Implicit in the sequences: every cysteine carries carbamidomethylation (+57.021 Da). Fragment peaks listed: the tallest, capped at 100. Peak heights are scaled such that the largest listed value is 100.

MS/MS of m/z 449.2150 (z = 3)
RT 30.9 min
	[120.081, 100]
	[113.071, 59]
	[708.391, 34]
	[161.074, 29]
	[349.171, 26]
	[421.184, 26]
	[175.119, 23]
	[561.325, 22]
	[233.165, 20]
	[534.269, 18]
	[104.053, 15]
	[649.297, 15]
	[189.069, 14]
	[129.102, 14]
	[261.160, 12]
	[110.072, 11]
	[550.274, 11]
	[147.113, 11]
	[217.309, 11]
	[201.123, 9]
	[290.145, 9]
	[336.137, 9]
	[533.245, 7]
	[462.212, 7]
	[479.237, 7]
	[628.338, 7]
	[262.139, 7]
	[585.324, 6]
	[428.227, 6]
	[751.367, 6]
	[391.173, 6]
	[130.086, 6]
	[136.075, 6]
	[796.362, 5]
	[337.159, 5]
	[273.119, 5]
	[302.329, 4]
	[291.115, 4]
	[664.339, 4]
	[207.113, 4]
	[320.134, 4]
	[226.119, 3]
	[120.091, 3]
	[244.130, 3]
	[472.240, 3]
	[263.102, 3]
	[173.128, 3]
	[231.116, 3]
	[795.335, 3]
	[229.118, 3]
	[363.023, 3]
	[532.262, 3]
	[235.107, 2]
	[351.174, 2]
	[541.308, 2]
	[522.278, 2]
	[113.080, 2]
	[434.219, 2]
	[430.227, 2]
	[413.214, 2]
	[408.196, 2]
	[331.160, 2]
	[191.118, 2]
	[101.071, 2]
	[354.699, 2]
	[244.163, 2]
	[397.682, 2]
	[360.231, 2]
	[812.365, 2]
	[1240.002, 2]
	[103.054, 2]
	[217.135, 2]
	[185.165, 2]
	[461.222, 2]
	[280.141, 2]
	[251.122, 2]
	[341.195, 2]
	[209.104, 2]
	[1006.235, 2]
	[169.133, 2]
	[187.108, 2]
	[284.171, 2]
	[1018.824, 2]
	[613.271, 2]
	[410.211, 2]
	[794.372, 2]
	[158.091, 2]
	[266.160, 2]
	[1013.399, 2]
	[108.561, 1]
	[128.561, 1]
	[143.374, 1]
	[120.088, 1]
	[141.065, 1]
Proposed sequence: QAHAAAFDLMDR, 99%
Modifications: none | Chemical formula: C57H88N18O18S | Intensity explained: 48% | Order not shown by the fragments: Q1-H3
Marked peaks:
175.119 → y1+ +R
290.145 → y2+ +D
421.184 → y3+ +M
534.269 → y4+ +L
649.297 → y5+ +D
796.362 → y6+ +F
337.159 → b3+ +QAH
408.196 → b4+ +A
479.237 → b5+ +A
550.274 → b6+ +A
349.171 → b7++ +F
812.365 → b8+ +D
158.091 → y1-NH3+
273.119 → y2-NH3+
320.134 → b3-NH3+
391.173 → b4-NH3+
461.222 → b5-H2O+
462.212 → b5-NH3+
231.116 → b5-H2O++
532.262 → b6-H2O+
533.245 → b6-NH3+
795.335 → b8-NH3+
397.682 → b8-H2O++
101.071 → a1+
522.278 → a6+
201.123 → internal DL-CO
209.104 → internal AH
229.118 → internal DL
235.107 → internal FD-CO
263.102 → internal FD
280.141 → internal AHA
351.174 → internal AHAA
104.053 → immonium M
110.072 → immonium H
120.081 → immonium F

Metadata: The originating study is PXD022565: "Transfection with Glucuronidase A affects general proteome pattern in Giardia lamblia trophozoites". Source organism: Giardia duodenalis assemblage B. Recorded for this sample: strain: WBC6; material: trophozoites; genotype: wild type (untransfected); medium: modified TYI-S-33. Protein cleavage by trypsin. Instrument = Q Exactive HF; fragmentation = HCD.